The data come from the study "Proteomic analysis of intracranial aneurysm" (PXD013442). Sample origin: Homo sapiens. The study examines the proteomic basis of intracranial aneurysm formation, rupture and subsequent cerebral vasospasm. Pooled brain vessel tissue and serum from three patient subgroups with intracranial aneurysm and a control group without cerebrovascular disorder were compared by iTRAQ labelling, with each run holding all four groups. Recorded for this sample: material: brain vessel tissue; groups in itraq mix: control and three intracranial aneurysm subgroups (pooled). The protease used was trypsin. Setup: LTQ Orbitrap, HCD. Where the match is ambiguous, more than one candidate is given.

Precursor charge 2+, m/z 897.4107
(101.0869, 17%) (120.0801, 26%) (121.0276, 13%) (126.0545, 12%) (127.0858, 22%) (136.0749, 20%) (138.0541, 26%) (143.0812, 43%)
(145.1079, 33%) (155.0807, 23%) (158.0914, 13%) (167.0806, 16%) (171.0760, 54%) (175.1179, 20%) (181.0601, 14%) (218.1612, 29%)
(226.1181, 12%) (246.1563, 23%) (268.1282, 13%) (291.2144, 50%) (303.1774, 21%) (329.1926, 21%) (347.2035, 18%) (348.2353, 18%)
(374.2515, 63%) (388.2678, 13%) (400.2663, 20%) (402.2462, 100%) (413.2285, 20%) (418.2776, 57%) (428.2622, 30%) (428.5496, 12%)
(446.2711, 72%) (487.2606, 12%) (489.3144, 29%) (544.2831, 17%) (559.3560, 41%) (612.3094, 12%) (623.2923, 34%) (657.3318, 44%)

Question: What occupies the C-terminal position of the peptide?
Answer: R, that is, arginine.

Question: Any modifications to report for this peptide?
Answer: Yes, an iTRAQ 4-plex tag on the N-terminus, carbamidomethylation on C7 and carbamidomethylation on C8.

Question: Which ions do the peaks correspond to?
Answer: 175.1179 -> y(1) +R, 623.2923 -> y(5), 246.1563 -> b(1) +(itraq4)-T, 347.2035 -> b(2) +T, 446.2711 -> b(3) +V, 559.3560 -> b(4) +L, 158.0914 -> y(1)-NH3, 329.1926 -> b(2)-H2O, 428.2622 -> b(3)-H2O, 218.1612 -> a(1), 418.2776 -> a(3), 136.0749 -> imm. Y, 145.1079 -> tag ion

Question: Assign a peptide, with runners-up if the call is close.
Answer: (itraq4)-TTVLYEC(cam)C(cam)PGYMR
Estimated probability: 0.99
Other contenders: none close

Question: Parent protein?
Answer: Periostin (POSTN, Q15063), residues 73 to 85.